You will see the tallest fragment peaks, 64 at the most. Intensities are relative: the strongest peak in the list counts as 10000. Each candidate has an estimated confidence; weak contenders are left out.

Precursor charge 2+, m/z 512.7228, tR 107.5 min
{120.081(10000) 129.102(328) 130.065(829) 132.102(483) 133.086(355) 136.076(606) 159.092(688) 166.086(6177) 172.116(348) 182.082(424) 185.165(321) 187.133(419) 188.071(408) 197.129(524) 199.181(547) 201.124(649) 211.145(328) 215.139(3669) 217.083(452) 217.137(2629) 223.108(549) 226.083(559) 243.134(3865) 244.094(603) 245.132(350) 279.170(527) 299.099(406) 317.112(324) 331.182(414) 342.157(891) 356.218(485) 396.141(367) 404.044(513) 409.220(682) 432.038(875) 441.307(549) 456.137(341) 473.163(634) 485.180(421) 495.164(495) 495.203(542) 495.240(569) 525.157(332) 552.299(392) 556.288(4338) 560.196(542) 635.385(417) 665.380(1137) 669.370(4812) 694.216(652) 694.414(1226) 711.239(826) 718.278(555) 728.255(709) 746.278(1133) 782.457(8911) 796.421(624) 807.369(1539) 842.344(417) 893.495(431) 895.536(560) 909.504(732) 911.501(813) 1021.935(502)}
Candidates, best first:
1. NENDSWIF [0.99]
Elemental formula: C46H61N11O16; Theoretical neutral mass: 1023.4298 Da; Precursor error: +1.2 ppm; Intensity explained: 29%; Cleavages seen: 5 of 7; Protein: Guanylate-binding protein 2 (GBP2, P32456); Residues: 109-116; Species: Homo sapiens
Marked peaks:
{120.081(10000)[immonium F] 129.102(328)[unassigned] 130.065(829)[unassigned] 132.102(483)[unassigned] 133.086(355)[unassigned] 136.076(606)[unassigned] 159.092(688)[immonium W] 166.086(6177)[y1] 172.116(348)[unassigned] 182.082(424)[unassigned] 185.165(321)[unassigned] 187.133(419)[unassigned] 188.071(408)[unassigned] 197.129(524)[unassigned] 199.181(547)[unassigned] 201.124(649)[unassigned] 211.145(328)[unassigned] 215.139(3669)[unassigned] 217.083(452)[unassigned] 217.137(2629)[unassigned] 223.108(549)[unassigned] 226.083(559)[b2-H2O] 243.134(3865)[unassigned] 244.094(603)[b2] 245.132(350)[unassigned] 279.170(527)[y2] 299.099(406)[internal NDS-H2O] 317.112(324)[internal NDS] 331.182(414)[unassigned] 342.157(891)[unassigned] 356.218(485)[unassigned] 396.141(367)[unassigned] 404.044(513)[unassigned] 409.220(682)[unassigned] 432.038(875)[unassigned] 441.307(549)[unassigned] 456.137(341)[b4-NH3] 473.163(634)[b4] 485.180(421)[unassigned] 495.164(495)[unassigned] 495.203(542)[unassigned] 495.240(569)[unassigned] 525.157(332)[unassigned] 552.299(392)[unassigned] 556.288(4338)[unassigned] 560.196(542)[b5] 635.385(417)[unassigned] 665.380(1137)[unassigned] 669.370(4812)[unassigned] 694.216(652)[unassigned] 694.414(1226)[unassigned] 711.239(826)[unassigned] 718.278(555)[a6] 728.255(709)[unassigned] 746.278(1133)[b6] 782.457(8911)[unassigned] 796.421(624)[unassigned] 807.369(1539)[unassigned] 842.344(417)[unassigned] 893.495(431)[unassigned] 895.536(560)[unassigned] 909.504(732)[unassigned] 911.501(813)[unassigned] 1021.935(502)[unassigned]}

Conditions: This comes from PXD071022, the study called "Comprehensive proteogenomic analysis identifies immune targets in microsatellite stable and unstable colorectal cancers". The sample under study is from Homo sapiens. Sample conditions: material: primary tumor tissue (large intestine); clinical group: colorectal adenocarcinoma; extract: HLA class I peptides (W6/32 immunoprecipitation). Enzyme: none (no digestion step). What were the spectra measured on? Orbitrap Ascend.